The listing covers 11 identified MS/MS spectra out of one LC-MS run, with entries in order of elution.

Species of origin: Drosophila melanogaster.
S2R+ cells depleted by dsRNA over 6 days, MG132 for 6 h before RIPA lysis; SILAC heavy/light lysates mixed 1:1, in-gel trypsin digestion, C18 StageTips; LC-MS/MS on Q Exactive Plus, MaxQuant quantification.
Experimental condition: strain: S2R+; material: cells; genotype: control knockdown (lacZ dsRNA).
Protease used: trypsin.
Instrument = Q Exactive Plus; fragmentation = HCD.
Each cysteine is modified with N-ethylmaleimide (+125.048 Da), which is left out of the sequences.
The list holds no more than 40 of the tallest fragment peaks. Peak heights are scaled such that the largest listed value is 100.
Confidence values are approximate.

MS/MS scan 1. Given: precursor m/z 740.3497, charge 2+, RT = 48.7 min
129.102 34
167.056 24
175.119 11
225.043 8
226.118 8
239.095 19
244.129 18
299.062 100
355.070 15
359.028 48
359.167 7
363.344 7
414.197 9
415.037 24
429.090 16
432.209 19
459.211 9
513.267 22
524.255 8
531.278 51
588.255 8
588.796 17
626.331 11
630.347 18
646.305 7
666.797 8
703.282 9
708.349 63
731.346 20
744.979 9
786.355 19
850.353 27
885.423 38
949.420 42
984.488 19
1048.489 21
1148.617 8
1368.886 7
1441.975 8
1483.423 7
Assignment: STDKVVFDEHM[+15.9949]R (very strong, 99%)
Modifications: oxidation on M11
Formula: C62H98N18O22S
Precursor mass error: +1.7 ppm
Matched intensity: 53%
Protein's organism: Drosophila melanogaster
Observed mass: 1478.685 Da
Annotated peaks:
y1	175.119
b4-H2O	414.197
b4	432.209
y3	459.211
b5-H2O	513.267
y4-CH4SO	524.255
b5	531.278
y4	588.255
y9²⁺	588.796
b6	630.347
y10²⁺	646.305
y5	703.282
p-CH4SO²⁺	708.349
p-H2O²⁺	731.346
y6-CH4SO	786.355
y6	850.353
y7-CH4SO	885.423
y7	949.420
y8-CH4SO	984.488
y8	1048.489

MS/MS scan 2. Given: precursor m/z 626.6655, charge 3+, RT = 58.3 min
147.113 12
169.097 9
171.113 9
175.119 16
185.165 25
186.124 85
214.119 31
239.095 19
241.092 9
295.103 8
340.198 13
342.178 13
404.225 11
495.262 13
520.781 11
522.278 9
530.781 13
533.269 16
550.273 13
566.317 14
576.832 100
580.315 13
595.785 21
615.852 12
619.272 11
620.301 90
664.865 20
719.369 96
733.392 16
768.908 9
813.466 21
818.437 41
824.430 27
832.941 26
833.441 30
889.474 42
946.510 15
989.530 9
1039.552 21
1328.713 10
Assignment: NVQAHPDKVAVVSETQR (very strong, 99%)
Modifications: none
Formula: C79H132N26O27
Precursor mass error: -0.5 ppm
Matched intensity: 66%
Protein's organism: Drosophila melanogaster
Observed mass: 1876.975 Da
Annotated peaks:
int VA	171.113
y1	175.119
a2	186.124
b2	214.119
b3	342.178
y3	404.225
b9²⁺	495.262
a5	522.278
b10²⁺	530.781
y4	533.269
b5	550.273
b11²⁺	580.315
y5	620.301
y12²⁺	664.865
y6	719.369
y13²⁺	733.392
y14²⁺	768.908
y7	818.437
y15-NH3²⁺	824.430
y15²⁺	832.941
y15²⁺ isotope	833.441
y8	889.474
y12	1328.713

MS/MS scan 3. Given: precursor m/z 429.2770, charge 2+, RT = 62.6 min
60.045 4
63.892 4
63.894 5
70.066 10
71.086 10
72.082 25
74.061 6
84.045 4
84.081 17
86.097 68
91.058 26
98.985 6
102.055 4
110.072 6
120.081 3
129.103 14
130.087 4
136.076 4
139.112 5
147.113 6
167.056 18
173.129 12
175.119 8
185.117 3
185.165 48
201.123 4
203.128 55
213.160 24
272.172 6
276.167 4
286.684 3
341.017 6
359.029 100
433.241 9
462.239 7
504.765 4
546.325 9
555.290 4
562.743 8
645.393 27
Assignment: VIVITQGK (very strong, 98%)
Modifications: none
Formula: C39H72N10O11
Precursor mass error: +1.4 ppm
Matched intensity: 44%
Protein's organism: Drosophila melanogaster
Observed mass: 856.539 Da
Annotated peaks:
imm(V)	72.082
imm(T)	74.061
imm(Q-NH3)	84.045
imm(K-NH3)	84.081
imm(L/I)	86.097
y1-H2O	129.103
y1-NH3	130.087
y1	147.113
a2	185.165
b2	213.160
y4	433.241
y5	546.325
y6	645.393

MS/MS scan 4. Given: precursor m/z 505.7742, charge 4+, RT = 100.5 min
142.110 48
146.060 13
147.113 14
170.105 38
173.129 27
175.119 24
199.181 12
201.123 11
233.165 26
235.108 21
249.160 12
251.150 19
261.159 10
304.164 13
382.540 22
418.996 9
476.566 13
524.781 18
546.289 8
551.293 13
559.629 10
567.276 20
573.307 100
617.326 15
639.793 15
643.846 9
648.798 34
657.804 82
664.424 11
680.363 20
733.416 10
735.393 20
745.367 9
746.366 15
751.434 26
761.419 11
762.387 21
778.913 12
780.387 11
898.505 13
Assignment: VNLHSPNLPTKFPDRER (strong, 90%)
Modifications: none
Formula: C89H142N28O26
Precursor mass error: +1.3 ppm
Matched intensity: 30%
Protein's organism: Drosophila melanogaster
Observed mass: 2019.068 Da
Annotated peaks:
y1	175.119
y2	304.164
y9³⁺	382.540
y8²⁺	524.781
b5	551.293
y9²⁺	573.307
y12²⁺	735.393
b7-NH3	745.367
b7	762.387
y13²⁺	778.913

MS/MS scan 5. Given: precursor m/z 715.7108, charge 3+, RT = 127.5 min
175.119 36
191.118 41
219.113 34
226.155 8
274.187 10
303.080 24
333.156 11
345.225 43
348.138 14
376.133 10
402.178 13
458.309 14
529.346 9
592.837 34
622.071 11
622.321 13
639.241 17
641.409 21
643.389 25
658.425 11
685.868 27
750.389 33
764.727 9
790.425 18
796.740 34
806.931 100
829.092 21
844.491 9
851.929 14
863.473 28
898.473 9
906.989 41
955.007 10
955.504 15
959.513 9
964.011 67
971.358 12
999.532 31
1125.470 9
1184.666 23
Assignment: FANSILEGEPKDADLIREK (very strong, 99%)
Modifications: none
Formula: C94H153N25O32
Precursor mass error: -0.4 ppm
Matched intensity: 60%
Protein's organism: Drosophila melanogaster
Observed mass: 2144.111 Da
Annotated peaks:
a2	191.118
b2	219.113
int PK	226.155
b3	333.156
b4-H2O	402.178
y10²⁺	592.837
y5	658.425
y12²⁺	685.868
y13²⁺	750.389
y14²⁺	806.931
y7	844.491
y15²⁺	863.473
y16-NH3²⁺	898.473
y16²⁺	906.989
y17-H2O²⁺	955.007
y17-NH3²⁺	955.504
y8	959.513
y17²⁺	964.011
y18²⁺	999.532
y10	1184.666

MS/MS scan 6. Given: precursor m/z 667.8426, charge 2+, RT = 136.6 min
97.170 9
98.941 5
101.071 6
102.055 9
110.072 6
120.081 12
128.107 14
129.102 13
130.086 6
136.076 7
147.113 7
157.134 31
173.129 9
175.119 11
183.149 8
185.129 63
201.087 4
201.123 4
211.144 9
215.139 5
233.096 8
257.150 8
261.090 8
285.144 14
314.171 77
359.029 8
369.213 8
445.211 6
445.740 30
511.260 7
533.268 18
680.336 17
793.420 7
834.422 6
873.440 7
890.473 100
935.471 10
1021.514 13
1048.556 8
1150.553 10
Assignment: LAEMPLFSNQGK (very strong, 99%)
Modifications: none
Formula: C59H95N15O18S
Precursor mass error: +0.5 ppm
Matched intensity: 78%
Observed mass: 1333.671 Da
Annotated peaks:
imm(Q)	101.071
imm(E)	102.055
imm(F)	120.081
y1-H2O	129.102
y1-NH3	130.086
y1	147.113
a2	157.134
int PL-CO	183.149
b2	185.129
int AE	201.087
int PL	211.144
int EM-CO	233.096
int EM	261.090
b3	314.171
b4	445.211
y8²⁺	445.740
y9²⁺	511.260
y5	533.268
y6	680.336
y7	793.420
y8-NH3	873.440
y8	890.473
y9	1021.514
y10	1150.553

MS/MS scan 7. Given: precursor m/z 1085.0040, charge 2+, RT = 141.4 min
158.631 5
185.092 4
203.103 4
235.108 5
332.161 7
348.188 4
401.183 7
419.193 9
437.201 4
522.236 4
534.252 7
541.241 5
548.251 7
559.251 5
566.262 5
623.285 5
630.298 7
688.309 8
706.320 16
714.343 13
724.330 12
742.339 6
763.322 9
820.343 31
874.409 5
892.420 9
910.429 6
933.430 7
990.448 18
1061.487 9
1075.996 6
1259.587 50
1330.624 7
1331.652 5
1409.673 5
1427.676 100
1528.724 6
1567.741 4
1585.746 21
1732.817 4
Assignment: TTFSFGTPAPTAGIGGGDADNSK (very strong, 99%)
Modifications: none
Formula: C93H141N25O35
Precursor mass error: -4.0 ppm
Matched intensity: 87%
Protein's organism: Drosophila melanogaster
Observed mass: 2167.993 Da
Annotated peaks:
b2-H2O	185.092
b2	203.103
int FS	235.108
b3-H2O	332.161
y3	348.188
b4-H2O	419.193
b4	437.201
y12-H2O²⁺	522.236
y5	534.252
b5-H2O	566.262
b6-H2O	623.285
y14²⁺	630.298
y16²⁺	714.343
b7-H2O	724.330
b7	742.339
y8	763.322
y9	820.343
b9-H2O	892.420
b9	910.429
y10	933.430
y11	990.448
y12	1061.487
p-H2O²⁺	1075.996
y14	1259.587
y15	1330.624
b14-H2O	1331.652
y16-H2O	1409.673
y16	1427.676
y17	1528.724
y18-H2O	1567.741
y18	1585.746
y19	1732.817

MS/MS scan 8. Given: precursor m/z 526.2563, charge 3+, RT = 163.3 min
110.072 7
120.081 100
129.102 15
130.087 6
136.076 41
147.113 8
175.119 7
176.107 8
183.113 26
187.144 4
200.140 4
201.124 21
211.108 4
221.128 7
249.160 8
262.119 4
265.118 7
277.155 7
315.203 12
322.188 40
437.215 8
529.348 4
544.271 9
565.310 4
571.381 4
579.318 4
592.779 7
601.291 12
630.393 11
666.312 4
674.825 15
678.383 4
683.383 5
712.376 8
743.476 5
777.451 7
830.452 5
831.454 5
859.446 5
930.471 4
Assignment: EVFNNNFFKDFR (very strong, 99%)
Modifications: none
Formula: C74H101N19O20
Precursor mass error: +0.0 ppm
Matched intensity: 53%
Observed mass: 1575.747 Da
Annotated peaks:
imm(F)	120.081
y1	175.119
a2	201.124
b2-H2O	211.108
int FN	262.119
y2	322.188
y3	437.215
y8²⁺	544.271
y4	565.310
y9-NH3²⁺	592.779
y9²⁺	601.291
y10-NH3²⁺	666.312
y10²⁺	674.825
y5	712.376
y6	859.446

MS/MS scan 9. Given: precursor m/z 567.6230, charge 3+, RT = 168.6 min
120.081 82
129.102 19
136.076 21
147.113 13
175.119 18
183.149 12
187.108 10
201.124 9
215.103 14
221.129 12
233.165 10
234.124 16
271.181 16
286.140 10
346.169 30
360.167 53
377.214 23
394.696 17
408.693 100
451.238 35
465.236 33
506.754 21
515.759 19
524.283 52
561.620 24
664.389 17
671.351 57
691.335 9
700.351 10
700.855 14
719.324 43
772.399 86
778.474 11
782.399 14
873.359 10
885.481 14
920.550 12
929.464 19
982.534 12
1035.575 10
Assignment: HDRFYPLTFFTTR (very strong, 99%)
Modifications: none
Formula: C81H113N21O20
Precursor mass error: +0.1 ppm
Matched intensity: 70%
Protein's organism: Drosophila melanogaster
Observed mass: 1699.847 Da
Annotated peaks:
imm(F)	120.081
imm(Y)	136.076
y1	175.119
b5²⁺	360.167
y3	377.214
b6²⁺	408.693
b7²⁺	465.236
b8-H2O²⁺	506.754
b8²⁺	515.759
y4	524.283
p-H2O³⁺	561.620
y5	671.351
a5	691.335
b5	719.324
y6	772.399
y12²⁺	782.399
y7	885.481
b7	929.464
y8	982.534

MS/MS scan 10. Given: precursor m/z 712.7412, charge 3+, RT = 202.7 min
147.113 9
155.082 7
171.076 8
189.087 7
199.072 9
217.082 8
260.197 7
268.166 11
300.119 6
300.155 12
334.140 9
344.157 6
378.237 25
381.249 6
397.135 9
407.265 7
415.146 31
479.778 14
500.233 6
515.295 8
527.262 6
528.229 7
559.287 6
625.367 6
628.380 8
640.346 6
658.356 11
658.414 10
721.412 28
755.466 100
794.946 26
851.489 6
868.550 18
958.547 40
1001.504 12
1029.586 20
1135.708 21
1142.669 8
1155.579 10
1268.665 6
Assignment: LSGGPFVTNQPGLLPPLVTTK (strong, 90%)
Modifications: none
Formula: C99H162N24O28
Precursor mass error: +1.3 ppm
Matched intensity: 48%
Protein's organism: Drosophila melanogaster
Observed mass: 2135.202 Da
Annotated peaks:
y1	147.113
int GP	155.082
int PGL	268.166
int TNQ	344.157
y7²⁺	378.237
int PGLL	381.249
int PPLV	407.265
b6	559.287
b7-H2O	640.346
b7	658.356
y6	658.414
y7	755.466
y8	868.550
b10	1001.504
y11	1135.708
b12	1155.579
b13	1268.665
Probable co-eluting peptide: ESTDLFGELLAPHVHDIIK (3+, m/z 712.05): b2 217.082, y2 260.197, y5 625.367, y8 958.547, y9 1029.586, y10 1142.669

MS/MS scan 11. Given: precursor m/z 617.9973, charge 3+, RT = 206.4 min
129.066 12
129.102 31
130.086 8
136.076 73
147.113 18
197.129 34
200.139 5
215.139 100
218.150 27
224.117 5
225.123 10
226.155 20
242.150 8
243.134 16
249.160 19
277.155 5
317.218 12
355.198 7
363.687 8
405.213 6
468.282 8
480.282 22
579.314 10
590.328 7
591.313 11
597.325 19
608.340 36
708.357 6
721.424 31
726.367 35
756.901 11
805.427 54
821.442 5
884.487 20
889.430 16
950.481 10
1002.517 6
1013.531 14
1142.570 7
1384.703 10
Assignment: EIPKELEEYLQYVAK (very strong, 99%)
Modifications: none
Formula: C86H134N18O27
Precursor mass error: +1.9 ppm
Matched intensity: 88%
Protein's organism: Drosophila melanogaster
Observed mass: 1850.970 Da
Annotated peaks:
y1-H2O	129.102
y1-NH3	130.086
imm(Y)	136.076
y1	147.113
y2-H2O	200.139
a2	215.139
y2	218.150
b2-H2O	225.123
int PK	226.155
int LQ	242.150
b2	243.134
int YL-CO	249.160
int YL	277.155
y3	317.218
int PKE	355.198
int YLQ	405.213
b4	468.282
y4	480.282
b5-H2O	579.314
y5-NH3	591.313
b5	597.325
y5	608.340
y6	721.424
int PKELEE	726.367
y12²⁺	756.901
y13²⁺	805.427
b7-H2O	821.442
y7	884.487
b8-H2O	950.481
y8	1013.531
y9	1142.570
y11	1384.703